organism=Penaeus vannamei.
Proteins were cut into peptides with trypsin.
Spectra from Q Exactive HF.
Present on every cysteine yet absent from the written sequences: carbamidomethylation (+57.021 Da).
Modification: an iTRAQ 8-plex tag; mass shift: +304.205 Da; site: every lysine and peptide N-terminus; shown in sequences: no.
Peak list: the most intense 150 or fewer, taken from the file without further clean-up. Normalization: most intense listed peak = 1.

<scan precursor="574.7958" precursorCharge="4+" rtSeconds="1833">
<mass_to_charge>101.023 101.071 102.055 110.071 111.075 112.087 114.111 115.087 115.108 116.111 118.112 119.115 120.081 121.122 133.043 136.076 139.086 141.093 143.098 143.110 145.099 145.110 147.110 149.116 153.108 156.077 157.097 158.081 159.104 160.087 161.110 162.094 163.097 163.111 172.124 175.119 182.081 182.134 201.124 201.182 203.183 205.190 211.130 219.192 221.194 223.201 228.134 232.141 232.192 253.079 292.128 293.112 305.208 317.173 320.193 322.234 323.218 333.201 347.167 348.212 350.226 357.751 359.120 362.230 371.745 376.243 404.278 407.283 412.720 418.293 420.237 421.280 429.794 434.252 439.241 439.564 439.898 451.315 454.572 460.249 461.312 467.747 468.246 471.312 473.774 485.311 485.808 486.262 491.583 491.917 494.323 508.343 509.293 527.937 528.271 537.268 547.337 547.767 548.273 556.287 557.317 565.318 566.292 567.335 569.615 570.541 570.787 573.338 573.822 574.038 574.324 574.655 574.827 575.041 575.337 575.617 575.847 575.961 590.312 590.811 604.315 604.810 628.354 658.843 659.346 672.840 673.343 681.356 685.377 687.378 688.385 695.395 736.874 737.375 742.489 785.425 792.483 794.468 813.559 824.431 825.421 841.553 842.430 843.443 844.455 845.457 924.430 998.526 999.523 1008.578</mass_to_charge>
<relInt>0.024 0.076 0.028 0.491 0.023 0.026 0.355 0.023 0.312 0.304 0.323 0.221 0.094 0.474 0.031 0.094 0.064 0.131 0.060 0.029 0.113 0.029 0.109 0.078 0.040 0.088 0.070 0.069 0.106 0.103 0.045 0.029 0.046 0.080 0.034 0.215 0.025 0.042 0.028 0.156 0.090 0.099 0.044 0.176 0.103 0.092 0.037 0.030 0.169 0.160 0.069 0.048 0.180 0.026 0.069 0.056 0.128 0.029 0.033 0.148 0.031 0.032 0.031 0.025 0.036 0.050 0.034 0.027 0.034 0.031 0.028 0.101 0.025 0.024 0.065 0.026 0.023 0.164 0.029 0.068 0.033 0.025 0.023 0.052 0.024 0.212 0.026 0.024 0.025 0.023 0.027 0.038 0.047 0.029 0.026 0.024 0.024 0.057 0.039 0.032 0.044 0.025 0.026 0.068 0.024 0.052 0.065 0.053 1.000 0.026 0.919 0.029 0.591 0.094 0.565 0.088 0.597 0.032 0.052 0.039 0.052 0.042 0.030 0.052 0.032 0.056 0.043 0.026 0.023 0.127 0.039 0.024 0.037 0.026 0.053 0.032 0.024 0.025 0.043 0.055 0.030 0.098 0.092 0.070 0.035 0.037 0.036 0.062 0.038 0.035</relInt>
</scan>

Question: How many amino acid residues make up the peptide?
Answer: The peptide is 17 residues long.

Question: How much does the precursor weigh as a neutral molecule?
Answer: First m/z − 1.00728, then × 4: 2295.154 Da.

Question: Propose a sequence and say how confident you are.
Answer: {"GFRPDGCLHQHNILGDR": "near certain"}

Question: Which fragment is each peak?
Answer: 101.07: Q immonium, 110.07: H immonium, 111.08: H immonium isotope, 112.09: R-NH3 immonium, 114.11: tag reporter, 115.11: tag reporter, 116.11: tag reporter, 118.11: tag reporter, 119.12: tag reporter, 121.12: tag reporter, 133.04: C(cam) immonium, 175.12: y1, 333.20: b3++, 347.17: y3, 362.23: b1, 412.72: y7++, 439.24: b5++, 460.25: y4, 467.75: b6++, 468.25: b6++ isotope, 491.58: b10+++, 491.92: b10+++ isotope, 509.29: b2, 537.27: b11+++, 547.77: b7++, 548.27: b7++ isotope, 570.54: precursor-NH3++++, 570.79: precursor-NH3++++ isotope, 604.32: b8++, 672.84: b9++, 673.34: b9++ isotope, 687.38: y6, 688.39: y6 isotope, 736.87: b10++, 737.38: b10++ isotope, 824.43: y7

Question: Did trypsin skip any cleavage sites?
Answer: Zero.

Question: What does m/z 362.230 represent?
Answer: The peak at m/z 362.230 is assigned to b1, which represents the first residue (G), charge 1+.

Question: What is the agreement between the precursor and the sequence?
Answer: Calculated m/z: 574.7972; error: -2.5 ppm.

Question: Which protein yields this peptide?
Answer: Protein containing Polysaccharide lyase family 8, central (C7M84_023749, A0A3R7QLT7), residues 216 to 232; it is shared, with other genes numbering 1.